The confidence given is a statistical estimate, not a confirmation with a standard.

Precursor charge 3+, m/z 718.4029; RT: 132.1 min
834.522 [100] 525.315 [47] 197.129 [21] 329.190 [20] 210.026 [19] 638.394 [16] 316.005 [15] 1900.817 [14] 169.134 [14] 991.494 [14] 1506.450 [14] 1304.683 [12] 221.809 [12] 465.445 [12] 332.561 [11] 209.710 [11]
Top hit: GVMDAHGPLLQSLPVLPVPGR - probable, 90%
Chemical formula: C97H161N27O26S
Mass error: +1.9 ppm
Intensity explained: 66%
Bond coverage: 5 of 20
Protein: Small ribosomal subunit protein mS29 (CHLRE_03g176700v5, A0A2K3DXG4)
Stretches of unproven order: G1-L10, Q11-L13, P14-V15, P17-V18, P19-R21
Peak identities:
- 169.13: int. PV-CO
- 197.13: int. PV
- 329.19: y3
- 525.32: y5
- 638.39: y6
- 834.52: y8
- 991.49: b10

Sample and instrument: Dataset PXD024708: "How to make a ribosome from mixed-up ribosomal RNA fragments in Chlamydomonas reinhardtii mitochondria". Species: Chlamydomonas reinhardtii. The digestion used trypsin. Data were collected on Q Exactive.